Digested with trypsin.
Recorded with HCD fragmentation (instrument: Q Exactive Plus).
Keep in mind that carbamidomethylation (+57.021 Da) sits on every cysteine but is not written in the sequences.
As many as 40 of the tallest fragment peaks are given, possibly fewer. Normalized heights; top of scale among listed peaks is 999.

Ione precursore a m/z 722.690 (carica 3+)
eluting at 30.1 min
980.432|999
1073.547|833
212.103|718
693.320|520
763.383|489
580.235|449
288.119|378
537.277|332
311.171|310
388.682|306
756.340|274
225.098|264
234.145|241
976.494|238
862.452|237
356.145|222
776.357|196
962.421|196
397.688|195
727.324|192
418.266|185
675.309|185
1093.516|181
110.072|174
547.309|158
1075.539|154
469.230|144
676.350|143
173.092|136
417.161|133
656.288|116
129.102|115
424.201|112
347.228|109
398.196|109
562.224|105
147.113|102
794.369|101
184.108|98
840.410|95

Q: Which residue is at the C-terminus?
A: K (lysine).

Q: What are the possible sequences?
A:
  HSPEEITADIPNVSEEALSK (0.99)

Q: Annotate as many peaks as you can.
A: 110.072 is imm(H) | 129.102 is y1-H2O | 147.113 is y1 | 173.092 is internal TA | 184.108 is internal PN-CO | 212.103 is internal PN | 225.098 is b2 | 234.145 is y2 | 288.119 is internal TAD | 311.171 is internal PNV | 347.228 is y3 | 356.145 is internal PEE | 388.682 is b7-H2O(2+) | 397.688 is b7(2+) | 417.161 is internal SEEA | 418.266 is y4 | 424.201 is b8-H2O(2+) | 469.230 is internal PEEI | 537.277 is y10(2+) | 547.309 is y5 | 562.224 is b5-H2O | 580.235 is b5 | 656.288 is internal PNVSEE | 675.309 is b6-H2O | 676.350 is y6 | 693.320 is b6 | 763.383 is y7 | 776.357 is b7-H2O | 794.369 is b7 | 862.452 is y8 | 962.421 is b9-H2O | 976.494 is y9 | 980.432 is b9 | 1073.547 is y10 | 1093.516 is b10

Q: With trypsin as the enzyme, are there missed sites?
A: No missed cleavages.

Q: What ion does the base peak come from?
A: The peak at m/z 980.432 is b9: the first 9 residues (HSPEEITAD), charge 1+.